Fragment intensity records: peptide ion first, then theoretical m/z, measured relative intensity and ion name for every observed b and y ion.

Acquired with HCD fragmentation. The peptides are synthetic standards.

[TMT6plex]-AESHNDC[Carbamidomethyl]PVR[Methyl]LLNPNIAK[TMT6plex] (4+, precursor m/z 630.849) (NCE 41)
301.207=10 "b1";327.674=21 "b4++";376.276=54 "y1";384.696=20 "b5++";
386.250=4 "y5++";430.250=30 "b2";442.209=36 "b6++";447.313=100 "y2";
470.565=10 "b10+++";517.282=41 "b3";522.224=11 "b7++";545.954=4 "b12+++";
560.397=25 "y3";570.751=2 "b8++";583.968=9 "b13+++";620.285=2 "b9++";
654.341=9 "b4";674.440=9 "y4";690.948=1 "y10++";705.343=5 "b10++";
739.474=6 "y11++";761.885=4 "b11++";768.384=2 "b5";771.493=9 "y5";
818.427=6 "b12++";819.490=4 "y12++";875.449=18 "b13++";883.411=8 "b6";
885.536=1 "y6";934.025=1 "y14++";980.997=3 "b15++";1043.441=1 "b7"

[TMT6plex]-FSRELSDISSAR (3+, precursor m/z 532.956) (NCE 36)
175.119=62 "y1";310.690=10 "b3++";333.188=5 "y3";375.211=10 "b4++";
377.239=5 "b1";420.220=29 "y4";464.271=5 "b2";475.269=5 "b6++";
532.782=100 "b7++";589.324=10 "b8++";632.840=14 "b9++";648.331=19 "y6";
676.356=19 "b10++";711.875=14 "b11++";735.363=29 "y7";848.447=10 "y8";
977.490=10 "y9"

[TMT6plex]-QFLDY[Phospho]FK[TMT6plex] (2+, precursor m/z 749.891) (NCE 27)
358.229=68 "b1";376.276=47 "y1";505.297=39 "b2";523.344=9 "y2";
618.381=32 "b3";733.408=100 "b4";766.374=82 "y3";881.401=22 "y4";
976.438=6 "b5";994.485=32 "y5";1123.506=14 "b6";1141.553=49 "y6"

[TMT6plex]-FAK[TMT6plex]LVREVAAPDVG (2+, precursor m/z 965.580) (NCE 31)
377.239=4 "b1";387.187=19 "y4";448.276=2 "b2";458.225=5 "y5";
651.919=7 "b7++";701.453=10 "b8++";736.971=22 "b9++";772.490=47 "b10++";
777.464=3 "y13++";805.534=2 "b3";821.016=2 "b11++";878.530=100 "b12++";
913.474=2 "y9";918.618=2 "b4";928.064=18 "b13++";1012.542=2 "y10";
1017.686=2 "b5";1125.626=2 "y11";1472.935=2 "b9";1482.884=1 "y12";
1543.972=6 "b10";1553.921=1 "y13"

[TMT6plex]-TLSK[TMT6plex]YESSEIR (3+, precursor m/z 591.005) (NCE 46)
175.119=100 "y1";288.203=100 "y2";331.218=34 "b1";417.246=3 "y3";
444.302=20 "b2";444.800=27 "b4++";504.278=6 "y4";526.331=14 "b5++";
531.334=15 "b3";590.853=23 "b6++";591.310=27 "y5";634.369=15 "b7++";
677.885=8 "b8++";720.352=8 "y6";720.898=4 "y10++";742.406=5 "b9++";
798.948=3 "b10++";883.416=13 "y7";1327.706=3 "y9"

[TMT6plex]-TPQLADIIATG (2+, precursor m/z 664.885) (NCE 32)
177.087=5 "y2";248.124=2 "y3";331.218=3 "b1";556.329=15 "b3";
669.413=7 "b4";740.450=6 "b5";855.477=100 "b6";968.561=51 "b7";
1081.646=13 "b8";1152.683=4 "b9"

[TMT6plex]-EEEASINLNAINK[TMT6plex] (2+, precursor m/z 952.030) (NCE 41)
359.213=95 "b1";376.276=97 "y1";488.255=74 "b2";490.319=94 "y2";
603.403=27 "y3";617.298=100 "b3";674.440=22 "y4";688.335=71 "b4";
775.367=94 "b5";788.483=18 "y5";888.451=19 "b6";901.567=7 "y6";
1002.494=34 "b7";1015.610=6 "y7";1115.578=7 "b8";1229.621=5 "b9";
1300.658=3 "b10"

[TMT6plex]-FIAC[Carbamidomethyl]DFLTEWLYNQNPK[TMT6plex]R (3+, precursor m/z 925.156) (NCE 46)
175.119=25 "y1";315.218=4 "y3++";372.240=4 "y4++";377.239=87 "b1";
490.323=53 "b2";561.360=39 "b3";629.430=16 "y3";721.390=13 "b4";
743.473=6 "y4";836.417=100 "b5";983.486=25 "b6";985.574=3 "y6";
1096.570=5 "b7";1148.637=5 "y7";1197.618=4 "b8";1261.721=5 "y8"

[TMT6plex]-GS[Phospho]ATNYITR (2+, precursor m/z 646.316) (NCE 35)
175.119=100 "y1";276.167=24 "y2";287.192=36 "b1";389.251=16 "y3";
454.190=24 "b2";552.314=18 "y4";666.357=16 "y5";740.318=21 "b5";
767.405=14 "y6";838.442=54 "y7";903.381=23 "b6";1016.465=7 "b7"

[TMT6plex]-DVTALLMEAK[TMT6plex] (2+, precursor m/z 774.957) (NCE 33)
345.197=78 "b1";376.276=100 "y1";444.266=47 "b2";447.313=67 "y2";
545.313=54 "b3";576.355=44 "y3";616.350=75 "b4";707.396=70 "y4";
729.434=95 "b5";820.480=65 "y5";842.518=83 "b6";933.564=33 "y6";
973.559=32 "b7";1004.601=28 "y7";1102.602=38 "b8";1105.649=45 "y8";
1173.639=16 "b9";1204.717=20 "y9"

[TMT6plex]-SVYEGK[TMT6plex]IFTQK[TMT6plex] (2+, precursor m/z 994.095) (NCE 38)
317.202=93 "b1";376.276=100 "y1";416.271=85 "b2";504.334=54 "y2";
561.832=15 "b6++";579.334=49 "b3";605.382=58 "y3";611.900=9 "y6++";
618.374=21 "b7++";640.411=46 "y7++";691.908=16 "b8++";704.932=14 "y8++";
708.377=63 "b4";742.432=14 "b9++";752.450=79 "y4";765.398=15 "b5";
786.464=22 "y9++";806.461=19 "b10++";835.998=20 "y10++";865.534=49 "y5";
1122.656=86 "b6";1222.792=8 "y6";1235.740=36 "b7";1279.814=38 "y7";
1382.808=21 "b8";1408.856=15 "y8";1483.856=16 "b9";1571.920=16 "y9";
1611.915=9 "b10";1670.988=6 "y10"

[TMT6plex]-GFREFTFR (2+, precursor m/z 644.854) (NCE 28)
175.119=100 "y1";287.192=8 "b1";322.187=11 "y2";360.206=4 "b4++";
423.235=5 "y3";434.260=9 "b2";484.264=7 "b6++";501.761=4 "y7++";
557.798=19 "b7++";570.303=23 "y4";590.361=9 "b3";699.346=16 "y5";
719.404=12 "b4";967.520=9 "b6";1114.588=50 "b7"

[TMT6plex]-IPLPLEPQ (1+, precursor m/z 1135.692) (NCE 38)
147.076=16 "y1";244.129=68 "y2";343.254=100 "b1";373.172=2 "y3";
440.307=30 "b2";553.391=43 "b3";583.309=8 "y5";650.444=3 "b4";
763.528=8 "b5";892.570=10 "b6"